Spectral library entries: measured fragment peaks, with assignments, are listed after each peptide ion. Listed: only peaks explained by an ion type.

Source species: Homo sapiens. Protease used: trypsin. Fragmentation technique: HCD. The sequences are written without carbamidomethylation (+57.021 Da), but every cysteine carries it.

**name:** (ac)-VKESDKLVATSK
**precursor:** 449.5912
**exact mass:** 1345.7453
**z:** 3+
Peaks
[129.1028, 82%] [y1-H2O+]
[130.0868, 20%] [y1-NH3+]
[147.1133, 30%] [y1+]
[171.1134, 8%] [int VA]
[185.1653, 13%] [int LV-CO]
[213.1599, 7%] [int LV]
[216.1348, 14%] [y2-H2O+]
[234.1456, 45%] [y2+]
[253.1549, 12%] [y5++]
[270.1820, 68%] [b2+]
[272.1607, 9%] [int VAT]
[335.1931, 36%] [y3+]
[356.1880, 15%] [b6-H2O++]
[373.7437, 10%] [y7++]
[388.2217, 15%] [y4-H2O+]
[399.2261, 25%] [b3+]
[406.2307, 82%] [y4+]
[412.7285, 12%] [b7-H2O++]
[421.7354, 12%] [b7++]
[443.5877, 9%] [prec-H2O+++]
[444.2498, 9%] [int SDKL]
[474.7726, 19%] [y9++]
[505.2992, 100%] [y5+]
[530.2890, 53%] [y10-H2O++]
[539.2955, 53%] [y10++]
[601.2854, 23%] [b5+]
[618.3865, 40%] [y6+]
[729.3765, 14%] [b6+]
[746.4787, 7%] [y7+]
[842.4632, 17%] [b7+]
[948.5341, 13%] [y9+]
END
Certainty: 98%

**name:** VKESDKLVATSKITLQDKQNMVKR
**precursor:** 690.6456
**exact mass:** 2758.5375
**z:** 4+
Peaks
[175.1196, 49%] [y1+]
[228.1712, 31%] [b2+]
[243.1089, 7%] [int QN]
[357.2135, 18%] [b3+]
[450.2609, 6%] [b8++]
[452.2642, 24%] [y7++]
[559.2758, 6%] [b5+]
[630.3515, 10%] [y10++]
[647.3696, 34%] [y5+]
[654.0379, 6%] [y17+++]
[662.3728, 36%] [b18+++]
[665.8755, 25%] [y23++++]
[666.1268, 47%] [y23++++ iso1]
[666.3766, 51%] [y23++++ iso2]
[672.3618, 8%] [y11-NH3++]
[680.8757, 21%] [y11++]
[686.1430, 19%] [prec-H2O++++]
[686.3923, 51%] [prec-NH3++++]
[686.6395, 39%] [prec-NH3++++ iso1]
[734.4290, 8%] [y19+++]
[737.4125, 34%] [y12++]
[772.7798, 6%] [y20+++]
[775.4304, 18%] [y6+]
[800.4475, 8%] [b7+]
[801.4586, 9%] [y13++]
[801.7883, 22%] [y21+++]
[844.7975, 100%] [y22+++]
[844.9661, 9%] [y14++]
[887.4980, 9%] [y23+++]
[887.8268, 19%] [y23+++ iso1]
[895.5021, 16%] [y15++]
[929.0306, 6%] [b17++]
[931.0232, 41%] [y16++]
[980.5608, 18%] [y17++]
[981.0628, 25%] [y17++ iso1]
END
Certainty: 99%

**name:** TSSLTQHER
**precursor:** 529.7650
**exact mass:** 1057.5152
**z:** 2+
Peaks
[110.0713, 2%] [imm. H]
[161.0919, 32%] [a2+]
[171.0763, 13%] [b2-H2O+]
[173.1281, 14%] [int SL-CO]
[175.1189, 19%] [y1+]
[189.0868, 23%] [b2+]
[201.1230, 3%] [int SL]
[230.1131, 3%] [int TQ]
[258.1080, 29%] [b3-H2O+]
[267.1086, 2%] [int HE]
[276.1185, 6%] [b3+]
[304.1619, 16%] [y2+]
[325.1856, 2%] [int LTQ-H2O]
[326.6626, 5%] [y5-H2O++]
[335.6658, 12%] [y5++]
[343.1982, 3%] [int LTQ]
[371.1923, 6%] [b4-H2O+]
[392.2085, 8%] [y6++]
[424.1949, 2%] [y3-NH3+]
[426.7187, 18%] [y7-H2O++]
[435.7248, 32%] [y7++]
[441.2205, 32%] [y3+]
[470.2375, 6%] [y8-H2O++]
[479.2416, 30%] [y8++]
[520.7601, 15%] [prec-H2O++]
[551.2709, 4%] [y4-H2O+]
[552.2497, 2%] [y4-NH3+]
[569.2784, 31%] [y4+]
[652.3185, 2%] [y5-H2O+]
[653.3004, 7%] [y5-NH3+]
[670.3265, 100%] [y5+]
[783.4092, 34%] [y6+]
[852.4277, 5%] [y7-H2O+]
[870.4402, 74%] [y7+]
[939.4669, 2%] [y8-H2O+]
[957.4758, 12%] [y8+]
END
Certainty: 99%